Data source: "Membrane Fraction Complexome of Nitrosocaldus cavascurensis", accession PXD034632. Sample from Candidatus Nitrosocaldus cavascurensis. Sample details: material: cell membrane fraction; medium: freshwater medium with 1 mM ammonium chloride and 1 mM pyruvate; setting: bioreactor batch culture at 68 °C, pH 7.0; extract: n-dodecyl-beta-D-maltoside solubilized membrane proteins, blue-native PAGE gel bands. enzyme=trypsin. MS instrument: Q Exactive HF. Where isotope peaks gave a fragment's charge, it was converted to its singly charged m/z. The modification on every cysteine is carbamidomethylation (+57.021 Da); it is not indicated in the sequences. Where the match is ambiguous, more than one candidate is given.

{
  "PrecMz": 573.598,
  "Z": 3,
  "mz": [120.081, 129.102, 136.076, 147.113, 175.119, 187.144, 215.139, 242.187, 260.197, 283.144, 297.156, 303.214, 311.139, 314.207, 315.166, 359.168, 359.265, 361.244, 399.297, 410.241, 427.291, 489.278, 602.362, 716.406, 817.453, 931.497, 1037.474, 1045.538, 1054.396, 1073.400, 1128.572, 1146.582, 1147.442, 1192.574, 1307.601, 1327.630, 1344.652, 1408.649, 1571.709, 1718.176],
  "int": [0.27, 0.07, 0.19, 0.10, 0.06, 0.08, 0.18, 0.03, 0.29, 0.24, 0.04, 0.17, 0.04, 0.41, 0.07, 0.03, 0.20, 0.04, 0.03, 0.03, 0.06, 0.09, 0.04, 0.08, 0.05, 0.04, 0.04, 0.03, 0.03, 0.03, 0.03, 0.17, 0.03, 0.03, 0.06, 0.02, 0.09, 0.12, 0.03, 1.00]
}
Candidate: FYTDM(ox)NNTNIADKR [secure, 99%]
Matched intensity: 38%; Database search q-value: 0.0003; Protein: Glucose/Sorbosone dehydrogenase domain-containing protein (NCAV_0605, A0A2K5AQ60); Organism: Candidatus Nitrosocaldus
Annotated peaks: 120.081 (Imm-F) | 136.076 (Imm-Y) | 175.119 (y1) | 283.144 (a2) | 303.214 (y2) | 311.139 (b2) | 315.166 (ADK internal) | 489.278 (y4) | 602.362 (y5) | 716.406 (y6) | 817.453 (y7) | 931.497 (y8) | 1045.538 (y9) | 1128.572 (y10-CH4SO) | 1192.574 (y10) | 1307.601 (y11) | 1344.652 (y12-CH4SO) | 1408.649 (y12) | 1571.709 (y13)